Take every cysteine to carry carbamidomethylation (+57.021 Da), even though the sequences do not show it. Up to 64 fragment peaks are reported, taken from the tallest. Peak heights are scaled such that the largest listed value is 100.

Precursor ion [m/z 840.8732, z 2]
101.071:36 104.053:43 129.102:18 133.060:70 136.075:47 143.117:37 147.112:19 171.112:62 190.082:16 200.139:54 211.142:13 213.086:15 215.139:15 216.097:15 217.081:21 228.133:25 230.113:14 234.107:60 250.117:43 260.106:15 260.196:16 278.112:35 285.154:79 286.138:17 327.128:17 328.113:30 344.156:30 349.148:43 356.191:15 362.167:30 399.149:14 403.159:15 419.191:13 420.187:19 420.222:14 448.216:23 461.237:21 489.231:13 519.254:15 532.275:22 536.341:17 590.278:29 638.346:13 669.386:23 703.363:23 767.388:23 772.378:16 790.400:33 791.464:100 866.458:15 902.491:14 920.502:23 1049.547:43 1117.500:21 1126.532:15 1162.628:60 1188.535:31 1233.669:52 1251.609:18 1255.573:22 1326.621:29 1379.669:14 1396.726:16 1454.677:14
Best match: TPYVELSPDDAMQTN (confidence 0.99)
Elemental formula: C71H109N17O28S | Error: -1.8 ppm | Explained intensity: 36% | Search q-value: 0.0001 | Observed mass: 1679.732 Da
Peak assignments:
| m/z | ion |
|---|---|
| 101.071 | immonium Q |
| 104.053 | immonium M |
| 133.060 | y_1 |
| 136.075 | immonium Y |
| 171.112 | a_2 |
| 216.097 | y_2-H2O |
| 217.081 | y_2-NH3 |
| 234.107 | y_2 |
| 328.113 | int(PDD) |
| 344.156 | b_3-H2O |
| 362.167 | b_3 |
| 399.149 | int(PDDA) |
| 461.237 | b_4 |
| 489.231 | int(PYVE) |
| 590.278 | b_5 |
| 703.363 | b_6 |
| 772.378 | b_7-H2O |
| 790.400 | b_7 |
| 1117.500 | b_10 |
| 1188.535 | b_11 |

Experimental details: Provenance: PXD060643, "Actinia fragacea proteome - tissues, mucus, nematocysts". This one is from Actinia fragacea. Sample details: extract: SDT buffer protein extract, trypsin digest. Cleavage enzyme: trypsin. Data were collected with HCD fragmentation on Q Exactive HF.